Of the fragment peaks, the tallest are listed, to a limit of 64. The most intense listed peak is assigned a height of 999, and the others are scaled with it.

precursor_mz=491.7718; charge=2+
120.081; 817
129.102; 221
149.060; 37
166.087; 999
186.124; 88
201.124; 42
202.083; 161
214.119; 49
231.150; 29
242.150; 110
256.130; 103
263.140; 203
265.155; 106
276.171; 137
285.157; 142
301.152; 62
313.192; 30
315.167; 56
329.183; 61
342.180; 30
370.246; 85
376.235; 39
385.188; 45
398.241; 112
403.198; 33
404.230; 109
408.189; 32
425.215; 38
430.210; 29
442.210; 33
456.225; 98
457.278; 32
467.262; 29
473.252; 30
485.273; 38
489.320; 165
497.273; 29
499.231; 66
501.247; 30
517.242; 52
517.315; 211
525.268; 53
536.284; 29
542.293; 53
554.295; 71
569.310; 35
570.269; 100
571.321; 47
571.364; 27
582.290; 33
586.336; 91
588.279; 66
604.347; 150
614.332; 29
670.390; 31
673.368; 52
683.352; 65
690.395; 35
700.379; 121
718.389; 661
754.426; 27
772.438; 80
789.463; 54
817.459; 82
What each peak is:
ion	m/z
y1 +F	166.09
y2 +V	265.16
b2 +FK	276.17
b4 +GA	404.23
b5 +L	517.32
b6 +S	604.35
b7 +N	718.39
b8 +V	817.46
b6-18	586.34
b7-18	700.38
a4	376.24
a5	489.32
a7	690.40
a8	789.46
KG internal	186.12
LS internal	201.12
SN internal	202.08
NV internal	214.12
GAL internal	242.15
SNV internal	301.15
LSN internal	315.17
GALS internal	329.18
KGAL internal	370.25
F immonium	120.08
Candidate peptides:
1. FKGALSNVF (0.99)
Mods: none
Formula: C47H71N11O12
Calculated mass: 981.5284 Da
Backbone bonds with an ion: 6 of 8
Precursor neutral mass: 981.529 Da
Termini: one end was not made by the enzyme
Residues the ladder does not order: F1-K2, G3-A4

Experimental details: Biological source: Caenorhabditis elegans. The proteins underwent chymotrypsin digestion.